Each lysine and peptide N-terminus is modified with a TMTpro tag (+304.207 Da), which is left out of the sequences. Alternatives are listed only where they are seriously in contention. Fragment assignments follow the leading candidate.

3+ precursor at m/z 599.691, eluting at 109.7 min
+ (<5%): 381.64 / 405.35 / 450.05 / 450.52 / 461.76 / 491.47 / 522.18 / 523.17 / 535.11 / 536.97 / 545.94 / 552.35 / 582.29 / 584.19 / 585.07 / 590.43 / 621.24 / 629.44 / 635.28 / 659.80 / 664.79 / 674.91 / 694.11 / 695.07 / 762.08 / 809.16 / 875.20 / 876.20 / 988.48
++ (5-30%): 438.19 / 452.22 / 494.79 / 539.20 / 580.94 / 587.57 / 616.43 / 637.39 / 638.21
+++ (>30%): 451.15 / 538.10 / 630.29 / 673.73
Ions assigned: 451.15: y1 | 538.10: y2 | 694.11: y4 | 809.16: y5 | 762.08: b4 | 875.20: b5 | 438.19: b5 2+ | 494.79: b6 2+ | 552.35: b7 2+ | 580.94: b8 2+ | 630.29: b9 2+ | 673.73: b10 2+ | 621.24: b9-H2O 2+ | 664.79: b10-H2O 2+ | 452.22: y1 iso1 | 539.20: y2 iso1 | 695.07: y4 iso1 | 876.20: b5 iso1
Proposed peptides:
- EQTVIIN[Deamidated]GVSK - confident, 99%
Monoisotopic mass: 1796.0541 Da | Matched intensity: 84% | Neutral mass: 1796.051 Da

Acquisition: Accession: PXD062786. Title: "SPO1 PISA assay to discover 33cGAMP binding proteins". The sample was sourced from Bacillus phage SPO1. The sample: material: phage-infected cell lysate; extract: soluble protein after heat treatment (PISA); multiplexed conditions: buffer control, 3′3′-cGAMP 200 µM, 3′3′-cGG 200 µM; heat gradient 48–58 °C. Protease for the digest: trypsin. Instrument and fragmentation method: Orbitrap Eclipse, CID. Fragments were measured at unit resolution, so match them within 0.5 m/z.